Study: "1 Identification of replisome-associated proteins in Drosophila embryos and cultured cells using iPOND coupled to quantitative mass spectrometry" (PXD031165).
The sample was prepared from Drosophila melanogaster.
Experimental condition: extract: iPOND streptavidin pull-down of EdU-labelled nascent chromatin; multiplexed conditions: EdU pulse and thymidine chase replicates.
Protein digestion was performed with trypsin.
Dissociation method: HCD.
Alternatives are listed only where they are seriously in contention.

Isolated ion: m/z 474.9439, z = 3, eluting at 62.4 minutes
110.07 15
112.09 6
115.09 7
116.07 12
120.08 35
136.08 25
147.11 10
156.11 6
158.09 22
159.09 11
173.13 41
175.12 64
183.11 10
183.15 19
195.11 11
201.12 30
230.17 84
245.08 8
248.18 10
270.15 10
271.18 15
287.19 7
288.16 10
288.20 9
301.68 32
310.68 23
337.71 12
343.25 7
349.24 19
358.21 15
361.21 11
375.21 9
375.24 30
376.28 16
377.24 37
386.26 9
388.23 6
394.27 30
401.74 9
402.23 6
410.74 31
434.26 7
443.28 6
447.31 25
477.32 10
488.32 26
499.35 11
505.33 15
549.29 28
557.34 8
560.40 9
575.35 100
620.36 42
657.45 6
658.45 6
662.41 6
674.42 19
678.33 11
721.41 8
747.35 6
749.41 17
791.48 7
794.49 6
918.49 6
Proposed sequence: FK(+229.16)DEVSLSLR
Certainty: confident
PTMs: a TMT 6/10/11-plex tag on K2
Elemental formula: C61[13C]4H108N15[15N]O19
Mass error: +1.2 ppm
Matched intensity: 60%
Bond coverage: 8 of 9
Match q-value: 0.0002
Protein's organism: Drosophila melanogaster
Order taken from the database: F1-K2
Fragment annotation:
175.12: y1
288.20: y2
375.24: y3
488.32: y4
575.35: y5
674.42: y6
918.49: y8
505.33: b2
620.36: b3
310.68: b3^2+
749.41: b4
375.21: b4^2+
158.09: y1-NH3
271.18: y2-NH3
358.21: y3-NH3
557.34: y5-H2O
301.68: b3-H2O^2+
721.41: a4
173.13: int. SL-CO
183.11: int. SL-H2O
201.12: int. SL
245.08: int. DE
270.15: int. SLS-H2O
288.16: int. SLS
112.09: immonium R-NH3
120.08: immonium F
230.17: cleaved tag